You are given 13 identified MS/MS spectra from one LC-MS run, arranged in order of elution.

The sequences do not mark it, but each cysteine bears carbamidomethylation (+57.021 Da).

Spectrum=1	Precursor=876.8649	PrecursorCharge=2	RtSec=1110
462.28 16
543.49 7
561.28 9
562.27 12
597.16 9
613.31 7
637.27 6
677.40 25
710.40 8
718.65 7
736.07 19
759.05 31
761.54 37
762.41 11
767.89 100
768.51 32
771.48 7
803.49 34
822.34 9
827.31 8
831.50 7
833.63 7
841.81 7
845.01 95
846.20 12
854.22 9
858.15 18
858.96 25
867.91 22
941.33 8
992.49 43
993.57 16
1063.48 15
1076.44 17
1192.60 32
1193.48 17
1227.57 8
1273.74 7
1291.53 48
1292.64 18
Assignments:
462.28,y4
561.28,y5
761.54,y7
1076.44,y10
562.27,b4
677.40,b5
992.49,b8
1063.48,b9
1192.60,b10
1291.53,b11
710.40,b12++
767.89,b13++
543.49,y5-H2O
1273.74,b11-H2O
803.49,y14++ or b14++
867.91,prec-H2O++
762.41,y7 M+1
993.57,b8 M+1
1193.48,b10 M+1
1292.64,b11 M+1
Best candidate: M[Oxidation]EREDAEDAEVKDAE (confident)

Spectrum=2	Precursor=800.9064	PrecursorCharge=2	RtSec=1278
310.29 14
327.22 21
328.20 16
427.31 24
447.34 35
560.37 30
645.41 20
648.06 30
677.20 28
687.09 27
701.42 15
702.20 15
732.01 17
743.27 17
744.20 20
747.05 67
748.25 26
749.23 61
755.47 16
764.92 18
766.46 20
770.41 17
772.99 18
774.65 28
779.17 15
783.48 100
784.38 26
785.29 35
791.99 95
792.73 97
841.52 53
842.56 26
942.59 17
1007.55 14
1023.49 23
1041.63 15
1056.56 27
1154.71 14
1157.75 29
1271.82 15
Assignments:
310.29,y2
447.34,y3
560.37,y4
841.52,y7
942.59,y8
1056.56,y9
1157.75,y10
1271.82,y11
687.09,y12++
1041.63,b10
1154.71,b11
427.31,b4-NH3
743.27,b7-NH3
1023.49,b10-H2O
744.20,y13++ or y6
791.99,prec-H2O++
842.56,y7 M+1
Best candidate: NNTNTNTPAIIHYK (confident)

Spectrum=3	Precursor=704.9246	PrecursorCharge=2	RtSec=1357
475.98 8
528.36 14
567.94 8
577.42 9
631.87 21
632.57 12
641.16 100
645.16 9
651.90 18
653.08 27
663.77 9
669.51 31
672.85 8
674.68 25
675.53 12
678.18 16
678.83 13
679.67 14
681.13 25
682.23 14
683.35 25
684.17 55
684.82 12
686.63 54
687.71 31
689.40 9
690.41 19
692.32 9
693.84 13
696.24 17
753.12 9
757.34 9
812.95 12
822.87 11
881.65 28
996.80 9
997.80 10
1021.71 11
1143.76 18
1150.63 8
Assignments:
881.65,y8
996.80,y9
1143.76,y10
528.36,b4
641.16,y11++ or b5
696.24,prec-H2O++
Best candidate: KHFDLRPAAIIK (fairly confident)

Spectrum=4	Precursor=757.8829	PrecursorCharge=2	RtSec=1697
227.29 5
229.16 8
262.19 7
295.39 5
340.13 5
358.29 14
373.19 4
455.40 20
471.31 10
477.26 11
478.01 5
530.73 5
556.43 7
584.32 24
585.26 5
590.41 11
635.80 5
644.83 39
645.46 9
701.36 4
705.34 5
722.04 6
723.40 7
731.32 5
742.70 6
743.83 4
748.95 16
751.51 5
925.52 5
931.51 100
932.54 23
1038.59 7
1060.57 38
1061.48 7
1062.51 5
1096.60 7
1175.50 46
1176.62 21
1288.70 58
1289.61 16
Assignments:
262.19,y2
477.26,y5
590.41,y6
705.34,y7
931.51,y9
1060.57,y10
530.73,y10++
1175.50,y11
1288.70,y12
644.83,y12++
701.36,y13++
227.29,b2
455.40,b4
584.32,b5
925.52,b8
1038.59,b9
635.80,y12-H2O++
556.43,a5
748.95,prec-H2O++
585.26,b5 M+1
932.54,y9 M+1
1061.48,y10 M+1
1176.62,y11 M+1
1289.61,y12 M+1
Best candidate: ILLDEPEDLGGTDK (confident)

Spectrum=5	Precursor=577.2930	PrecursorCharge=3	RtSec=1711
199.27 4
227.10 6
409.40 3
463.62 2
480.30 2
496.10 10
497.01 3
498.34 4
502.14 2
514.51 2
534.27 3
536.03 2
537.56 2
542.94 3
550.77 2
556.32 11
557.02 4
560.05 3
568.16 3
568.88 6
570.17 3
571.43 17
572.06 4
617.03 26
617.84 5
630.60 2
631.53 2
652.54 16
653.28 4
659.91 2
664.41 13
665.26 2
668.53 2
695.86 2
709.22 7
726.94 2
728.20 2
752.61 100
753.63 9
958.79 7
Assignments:
617.03,y11++
652.54,y12++
752.61,y14++
227.10,b2
498.34,b5
557.02,b10++
496.10,y14-H2O+++
480.30,b5-H2O
199.27,a2
571.43,prec-H2O+++
Best candidate: LLSLAGAYWHGDANNK (fairly confident)

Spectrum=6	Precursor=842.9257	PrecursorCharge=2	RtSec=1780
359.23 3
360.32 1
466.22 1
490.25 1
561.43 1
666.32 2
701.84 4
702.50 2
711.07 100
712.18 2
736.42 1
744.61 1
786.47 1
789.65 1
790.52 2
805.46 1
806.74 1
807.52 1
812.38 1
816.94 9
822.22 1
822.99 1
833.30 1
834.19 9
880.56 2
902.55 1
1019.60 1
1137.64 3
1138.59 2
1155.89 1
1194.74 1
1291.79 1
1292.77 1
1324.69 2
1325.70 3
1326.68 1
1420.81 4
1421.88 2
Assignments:
666.32,y6
880.56,y8
1137.64,y11
1420.81,y14
711.07,y14++
805.46,b8
701.84,y14-H2O++
834.19,prec-H2O++
1138.59,y11 M+1
1421.88,y14 M+1
Best candidate: YTPGEGTVTLSLTMSK (fairly confident)

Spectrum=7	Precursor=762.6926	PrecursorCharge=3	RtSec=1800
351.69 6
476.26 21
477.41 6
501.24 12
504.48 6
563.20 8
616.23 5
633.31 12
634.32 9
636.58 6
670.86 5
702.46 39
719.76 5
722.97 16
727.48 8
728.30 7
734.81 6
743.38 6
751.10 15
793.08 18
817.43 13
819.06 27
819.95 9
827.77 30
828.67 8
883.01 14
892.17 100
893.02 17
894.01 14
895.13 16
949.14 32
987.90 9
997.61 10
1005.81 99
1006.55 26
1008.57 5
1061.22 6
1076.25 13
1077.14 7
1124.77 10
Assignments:
476.26,y4
702.46,y6
351.69,y6++
817.43,y7
1124.77,y10
563.20,y10++
734.81,y13++
827.77,y15++
892.17,y16++
1005.81,y18++
504.48,b4
633.31,b5
793.08,b14++
883.01,y16-H2O++
1061.22,y19-H2O++
616.23,b5-NH3
743.38,b6-H2O
477.41,y4 M+1
Best candidate: FENIEQGCLAHGIDPEAMVR (confident)

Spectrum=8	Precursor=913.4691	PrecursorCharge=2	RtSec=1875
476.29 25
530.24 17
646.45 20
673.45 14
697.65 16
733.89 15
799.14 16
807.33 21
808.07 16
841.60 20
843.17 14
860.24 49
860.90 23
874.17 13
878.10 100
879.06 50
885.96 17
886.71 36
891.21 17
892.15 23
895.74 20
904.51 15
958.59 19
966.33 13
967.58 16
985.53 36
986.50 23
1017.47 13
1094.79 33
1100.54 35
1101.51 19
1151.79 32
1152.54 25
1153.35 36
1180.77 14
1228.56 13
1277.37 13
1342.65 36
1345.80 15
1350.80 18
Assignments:
476.29,y4
646.45,y6
985.53,y9
1100.54,y10
1228.56,y11
1342.65,y12
841.60,b8
1180.77,b11
1350.80,b13
967.58,y9-H2O
904.51,prec-H2O++
986.50,y9 M+1
1101.51,y10 M+1
Best candidate: VLSALNQDPLEAVDEGR (fairly confident)

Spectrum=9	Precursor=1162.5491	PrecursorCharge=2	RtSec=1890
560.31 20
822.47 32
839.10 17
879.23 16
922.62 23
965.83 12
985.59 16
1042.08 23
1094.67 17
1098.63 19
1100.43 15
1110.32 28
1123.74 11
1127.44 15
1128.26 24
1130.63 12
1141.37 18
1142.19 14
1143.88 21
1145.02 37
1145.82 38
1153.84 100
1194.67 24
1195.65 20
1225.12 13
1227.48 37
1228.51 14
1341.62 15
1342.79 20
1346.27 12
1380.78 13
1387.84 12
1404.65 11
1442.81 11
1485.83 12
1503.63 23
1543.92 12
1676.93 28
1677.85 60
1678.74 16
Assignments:
560.31,y4
822.47,y6
1194.67,y10
1341.62,y11
1442.81,y12
1676.93,y14
839.10,y14++
1130.63,b10
1387.84,b13
1485.83,b14-NH3
1153.84,prec-H2O++
1195.65,y10 M+1
Best candidate: ELFGSNPHTFTGVDYVSYYK (fairly confident)

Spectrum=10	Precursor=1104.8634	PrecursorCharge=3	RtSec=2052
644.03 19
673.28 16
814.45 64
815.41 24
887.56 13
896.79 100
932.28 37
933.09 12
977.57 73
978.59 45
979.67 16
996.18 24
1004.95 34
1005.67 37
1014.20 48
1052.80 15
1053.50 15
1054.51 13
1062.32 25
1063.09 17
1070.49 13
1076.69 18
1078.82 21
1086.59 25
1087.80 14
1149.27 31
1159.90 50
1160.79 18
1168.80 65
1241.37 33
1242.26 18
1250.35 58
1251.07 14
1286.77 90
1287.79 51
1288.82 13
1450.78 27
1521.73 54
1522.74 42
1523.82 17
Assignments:
814.45,y8
977.57,y9
1076.69,y10
1286.77,y12
644.03,y12++
896.79,y17++
932.28,y18++
996.18,y19++
1450.78,b11
1521.73,b12
1014.20,b17++
1168.80,b20++
1250.35,b21++
887.56,y17-H2O++
1004.95,b17-H2O++
1241.37,b21-H2O++
1053.50,b18-H2O++ or y20++
815.41,y8 M+1
978.59,y9 M+1
1287.79,y12 M+1
1522.74,b12 M+1
Best candidate: IYFSVHCDWNQAPSGTYPIVYPGSVEGIR (fairly confident)

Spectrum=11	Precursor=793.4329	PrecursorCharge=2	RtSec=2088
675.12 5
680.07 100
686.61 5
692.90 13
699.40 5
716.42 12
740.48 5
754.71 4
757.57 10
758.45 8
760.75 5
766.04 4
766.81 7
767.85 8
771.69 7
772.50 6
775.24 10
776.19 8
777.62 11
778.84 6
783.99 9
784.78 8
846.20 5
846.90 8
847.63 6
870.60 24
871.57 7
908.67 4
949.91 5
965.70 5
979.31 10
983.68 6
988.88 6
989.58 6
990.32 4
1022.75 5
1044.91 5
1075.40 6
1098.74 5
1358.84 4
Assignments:
870.60,y8
983.68,y9
1358.84,y12
680.07,y12++
716.42,b6
965.70,y9-H2O
699.40,b6-NH3
871.57,y8 M+1
Best candidate: LNPYDLPAIETALR (fairly confident)

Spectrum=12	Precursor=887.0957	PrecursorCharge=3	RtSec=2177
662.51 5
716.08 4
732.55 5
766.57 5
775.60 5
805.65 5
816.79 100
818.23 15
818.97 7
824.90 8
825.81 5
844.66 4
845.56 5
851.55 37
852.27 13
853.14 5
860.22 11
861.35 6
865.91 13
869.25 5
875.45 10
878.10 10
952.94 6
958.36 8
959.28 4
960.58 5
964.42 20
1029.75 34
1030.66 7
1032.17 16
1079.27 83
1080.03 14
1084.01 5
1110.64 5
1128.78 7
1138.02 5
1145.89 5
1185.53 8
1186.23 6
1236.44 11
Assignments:
775.60,y14++
824.90,y15++
964.42,y17++
1029.75,y18++
1079.27,y19++
1128.78,y20++
1185.53,y21++
1236.44,y22++
1110.64,b10
1032.17,b19++
Best candidate: GMTNVVMYDVSSTHVSQLISESFK (fairly confident)

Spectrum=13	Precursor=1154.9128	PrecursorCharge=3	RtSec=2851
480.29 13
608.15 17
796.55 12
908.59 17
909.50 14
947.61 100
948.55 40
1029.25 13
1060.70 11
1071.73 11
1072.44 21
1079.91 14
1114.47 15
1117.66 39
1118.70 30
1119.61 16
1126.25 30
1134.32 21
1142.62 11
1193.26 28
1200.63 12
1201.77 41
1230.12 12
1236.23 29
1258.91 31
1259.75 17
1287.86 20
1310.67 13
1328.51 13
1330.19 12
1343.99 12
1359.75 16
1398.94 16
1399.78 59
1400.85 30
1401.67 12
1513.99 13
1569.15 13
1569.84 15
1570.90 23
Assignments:
608.15,y5
947.61,y8
1060.70,y9
1117.66,y10
1287.86,y12
1029.25,y18++
1114.47,y20++
1343.99,y25++
1193.26,b23-H2O++
1258.91,y23++ or b24++
948.55,y8 M+1
1118.70,y10 M+1
Best candidate: TFQDLTAAVDSSGICLFTTFGIGLPEIAAQYR (fairly confident)

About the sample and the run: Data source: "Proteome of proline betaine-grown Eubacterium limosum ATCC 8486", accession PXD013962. Sample from Eubacterium limosum. The study asks which enzymes let the human gut acetogen Eubacterium limosum demethylate proline betaine to N-methyl proline. Cells grown on defined medium with proline betaine were profiled by proteomics, and the proteomes were compared with lactate-grown cells to find the proline betaine:tetrahydrofolate methyltransferase system. Anaerobic cultures harvested at OD600 0.45; cryogrinding, RIPA and urea/thiourea lysis, TCA precipitation, trypsin digestion; 2D LC (high-pH C18, 8 fractions, then low-pH C18) on Orbitrap Fusion with CID/ETD ion-trap MS2. Experimental condition: strain: ATCC 8486; material: cells; medium: defined medium with 50 mM proline betaine; treatment: growth substrate proline betaine. The protein sample was treated with trypsin for digestion. The mass spectrometer was Orbitrap Fusion. Fragments were measured at unit resolution, so match them within 0.5 m/z.